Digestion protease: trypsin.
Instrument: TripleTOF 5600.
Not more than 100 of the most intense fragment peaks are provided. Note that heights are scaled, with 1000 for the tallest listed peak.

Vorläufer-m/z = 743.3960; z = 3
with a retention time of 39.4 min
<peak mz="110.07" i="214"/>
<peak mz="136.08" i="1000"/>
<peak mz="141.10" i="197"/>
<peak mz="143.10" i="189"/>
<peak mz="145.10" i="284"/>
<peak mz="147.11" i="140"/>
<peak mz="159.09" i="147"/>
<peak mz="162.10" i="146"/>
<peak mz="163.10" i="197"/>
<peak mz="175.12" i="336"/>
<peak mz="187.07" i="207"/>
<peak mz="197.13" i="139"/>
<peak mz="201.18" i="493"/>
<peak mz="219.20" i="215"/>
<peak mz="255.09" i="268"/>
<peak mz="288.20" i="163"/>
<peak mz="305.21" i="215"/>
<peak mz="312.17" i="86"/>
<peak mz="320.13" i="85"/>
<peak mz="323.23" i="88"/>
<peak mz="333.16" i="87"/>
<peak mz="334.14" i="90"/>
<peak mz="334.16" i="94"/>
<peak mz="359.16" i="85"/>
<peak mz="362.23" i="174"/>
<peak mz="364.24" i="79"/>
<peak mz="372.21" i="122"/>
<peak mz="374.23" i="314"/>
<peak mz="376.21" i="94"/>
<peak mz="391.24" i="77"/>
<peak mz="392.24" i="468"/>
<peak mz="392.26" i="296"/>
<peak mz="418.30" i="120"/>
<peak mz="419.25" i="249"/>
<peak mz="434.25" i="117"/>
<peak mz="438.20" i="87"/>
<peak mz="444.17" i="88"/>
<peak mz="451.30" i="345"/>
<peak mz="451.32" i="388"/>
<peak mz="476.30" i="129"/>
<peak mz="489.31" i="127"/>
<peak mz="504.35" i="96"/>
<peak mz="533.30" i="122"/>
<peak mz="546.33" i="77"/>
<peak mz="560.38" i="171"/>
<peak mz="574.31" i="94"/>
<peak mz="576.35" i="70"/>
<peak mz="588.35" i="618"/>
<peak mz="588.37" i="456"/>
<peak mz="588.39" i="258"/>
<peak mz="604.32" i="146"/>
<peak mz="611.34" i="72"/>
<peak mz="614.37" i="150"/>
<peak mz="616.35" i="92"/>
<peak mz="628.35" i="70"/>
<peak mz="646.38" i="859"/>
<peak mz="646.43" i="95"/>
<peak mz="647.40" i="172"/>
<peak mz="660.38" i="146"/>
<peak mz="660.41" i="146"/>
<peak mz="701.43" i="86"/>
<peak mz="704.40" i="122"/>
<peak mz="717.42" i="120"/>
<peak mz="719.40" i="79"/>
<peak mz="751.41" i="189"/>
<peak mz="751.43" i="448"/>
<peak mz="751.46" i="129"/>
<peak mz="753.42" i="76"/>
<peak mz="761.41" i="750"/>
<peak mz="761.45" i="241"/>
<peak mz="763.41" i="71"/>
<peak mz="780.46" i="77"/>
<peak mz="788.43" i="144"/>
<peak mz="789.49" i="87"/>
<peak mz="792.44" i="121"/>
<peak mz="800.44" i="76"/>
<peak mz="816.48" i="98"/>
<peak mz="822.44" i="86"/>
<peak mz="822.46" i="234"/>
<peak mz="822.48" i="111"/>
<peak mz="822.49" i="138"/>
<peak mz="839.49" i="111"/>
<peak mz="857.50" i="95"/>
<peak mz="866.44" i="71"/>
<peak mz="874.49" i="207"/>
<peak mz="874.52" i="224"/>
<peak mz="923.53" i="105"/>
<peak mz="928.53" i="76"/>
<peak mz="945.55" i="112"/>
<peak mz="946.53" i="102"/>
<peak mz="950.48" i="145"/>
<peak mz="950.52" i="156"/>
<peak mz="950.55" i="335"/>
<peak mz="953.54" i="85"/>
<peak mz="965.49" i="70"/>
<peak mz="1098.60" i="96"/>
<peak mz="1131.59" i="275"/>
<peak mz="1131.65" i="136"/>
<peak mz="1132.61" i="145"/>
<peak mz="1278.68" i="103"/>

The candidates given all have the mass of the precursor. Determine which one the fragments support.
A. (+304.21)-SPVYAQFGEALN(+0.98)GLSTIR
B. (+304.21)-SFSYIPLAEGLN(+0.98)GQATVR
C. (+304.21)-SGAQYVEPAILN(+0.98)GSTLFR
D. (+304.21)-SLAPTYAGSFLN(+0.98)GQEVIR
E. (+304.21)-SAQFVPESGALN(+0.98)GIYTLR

The answer is (+304.21)-SPVYAQFGEALN(+0.98)GLSTIR, option A. Matched b and y ion counts: 14 for A, 2 for B, 2 for C, 3 for D and 5 for E.

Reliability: secure
Annotated peaks:
136.08 imm Y
646.38 y6
761.41 y7
392.24 b1
588.37 b3
751.43 b4
175.12 y1
1131.59 y11
822.46 b5
874.49 y8
560.38 a3
288.20 y2
950.52 b6
489.31 b2
945.55 y9
1278.68 y12
928.53 y9-NH3